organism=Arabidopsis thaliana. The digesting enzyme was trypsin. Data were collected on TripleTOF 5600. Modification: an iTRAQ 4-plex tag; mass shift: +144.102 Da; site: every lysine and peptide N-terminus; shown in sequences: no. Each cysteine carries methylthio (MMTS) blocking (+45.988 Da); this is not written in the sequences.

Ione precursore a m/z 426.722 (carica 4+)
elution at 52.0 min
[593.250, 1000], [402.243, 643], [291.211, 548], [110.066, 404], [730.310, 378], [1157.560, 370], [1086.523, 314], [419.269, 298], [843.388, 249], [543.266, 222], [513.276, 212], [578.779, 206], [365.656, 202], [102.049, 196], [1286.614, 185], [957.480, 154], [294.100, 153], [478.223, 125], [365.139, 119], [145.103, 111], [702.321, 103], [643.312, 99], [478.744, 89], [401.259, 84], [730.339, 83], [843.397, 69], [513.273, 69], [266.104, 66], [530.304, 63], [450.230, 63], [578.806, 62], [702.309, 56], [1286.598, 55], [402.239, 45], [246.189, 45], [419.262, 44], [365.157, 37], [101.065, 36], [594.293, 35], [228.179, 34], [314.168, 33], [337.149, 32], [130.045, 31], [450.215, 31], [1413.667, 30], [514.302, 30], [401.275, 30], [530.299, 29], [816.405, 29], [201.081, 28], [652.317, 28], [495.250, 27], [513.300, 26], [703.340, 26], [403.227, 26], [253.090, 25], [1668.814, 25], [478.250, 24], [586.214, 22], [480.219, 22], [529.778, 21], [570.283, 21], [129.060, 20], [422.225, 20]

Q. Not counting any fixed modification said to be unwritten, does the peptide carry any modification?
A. No, nothing to report.

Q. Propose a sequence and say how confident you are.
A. CAIDHILEAEQK
Estimated confidence: near certain
Next best: n/a

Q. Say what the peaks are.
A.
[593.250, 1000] b4, [402.243, 643] y2-NH3, [291.211, 548] y1, [110.066, 404] unknown, [730.310, 378] b5, [1157.560, 370] unknown, [1086.523, 314] unknown, [419.269, 298] y2, [843.388, 249] unknown, [543.266, 222] b8 2+, [513.276, 212] unknown, [578.779, 206] b9 2+, [365.656, 202] b5 2+, [102.049, 196] unknown, [1286.614, 185] unknown, [957.480, 154] unknown, [294.100, 153] b1, [478.223, 125] b3, [365.139, 119] b2, [145.103, 111] unknown, [702.321, 103] unknown, [643.312, 99] b10 2+, [478.744, 89] b7 2+, [401.259, 84] y2-H2O, [730.339, 83] unknown, [843.397, 69] b6, [513.273, 69] unknown, [266.104, 66] unknown, [530.304, 63] y3-H2O, [450.230, 63] a3, [578.806, 62] unknown, [702.309, 56] a5, [1286.598, 55] unknown, [402.239, 45] unknown, [246.189, 45] unknown, [419.262, 44] unknown, [365.157, 37] unknown, [101.065, 36] unknown, [594.293, 35] unknown, [228.179, 34] unknown, [314.168, 33] internal LEA, [337.149, 32] a2, [130.045, 31] unknown, [450.215, 31] unknown, [1413.667, 30] b11, [514.302, 30] unknown, [401.275, 30] unknown, [530.299, 29] unknown, [816.405, 29] unknown, [201.081, 28] unknown, [652.317, 28] unknown, [495.250, 27] unknown, [513.300, 26] unknown, [703.340, 26] unknown, [403.227, 26] unknown, [253.090, 25] internal DH, [1668.814, 25] unknown, [478.250, 24] unknown, [586.214, 22] unknown, [480.219, 22] unknown, [529.778, 21] unknown, [570.283, 21] unknown, [129.060, 20] unknown, [422.225, 20] p-H2O 4+

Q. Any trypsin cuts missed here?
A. The peptide contains none.